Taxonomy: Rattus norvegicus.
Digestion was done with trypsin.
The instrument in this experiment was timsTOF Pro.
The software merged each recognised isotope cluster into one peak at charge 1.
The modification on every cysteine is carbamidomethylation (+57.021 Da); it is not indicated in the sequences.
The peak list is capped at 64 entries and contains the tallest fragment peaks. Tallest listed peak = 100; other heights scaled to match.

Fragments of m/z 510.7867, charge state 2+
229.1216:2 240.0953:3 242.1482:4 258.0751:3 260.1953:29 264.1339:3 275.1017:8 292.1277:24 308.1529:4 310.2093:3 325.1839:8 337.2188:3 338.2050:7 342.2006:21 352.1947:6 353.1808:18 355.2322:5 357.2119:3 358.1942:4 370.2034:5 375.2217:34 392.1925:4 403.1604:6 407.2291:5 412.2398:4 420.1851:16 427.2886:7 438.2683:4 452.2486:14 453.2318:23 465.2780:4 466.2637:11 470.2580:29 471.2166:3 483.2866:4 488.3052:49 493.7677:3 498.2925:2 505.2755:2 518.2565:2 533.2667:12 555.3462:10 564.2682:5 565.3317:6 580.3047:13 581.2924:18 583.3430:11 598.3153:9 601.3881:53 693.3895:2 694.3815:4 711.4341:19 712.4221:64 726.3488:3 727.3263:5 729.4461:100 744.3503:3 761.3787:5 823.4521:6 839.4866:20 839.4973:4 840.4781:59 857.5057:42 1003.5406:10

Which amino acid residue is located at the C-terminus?
Residue: lysine (K).

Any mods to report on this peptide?
Negative.

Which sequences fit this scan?
YQQLLDIK (firm)

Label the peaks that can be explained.
y2 260.1953
y3 375.2217
y4 488.3052
y5 601.3881
y6 729.4461
y7 857.5057
b2 292.1277
b3 420.1851
b4 533.2667
b6 761.3787
y3-18 357.2119
y3-17 358.1942
y6-18 711.4341
y6-17 712.4221
y7-18 839.4973
y7-17 840.4781
b2-17 275.1017
b3-17 403.1604
b6-17 744.3503
a2 264.1339
a3 392.1925
a4 505.2755
int(QL) 242.1482
int(LLD) 342.2006
int(QLL) 355.2322
int(QQL) 370.2034
int(QLLD) 470.2580
int(QQLL) 483.2866

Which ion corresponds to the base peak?
That's y6 at m/z 729.4461, in other words the last 6 residues (QLLDIK), charge 1+.

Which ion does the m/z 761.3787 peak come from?
m/z 761.3787 is due to b6, that is, the first 6 residues (YQQLLD), charge 1+.

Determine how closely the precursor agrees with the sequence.
The error is -6.2 ppm relative to the theoretical m/z of 510.7898.

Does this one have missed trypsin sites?
The peptide contains none.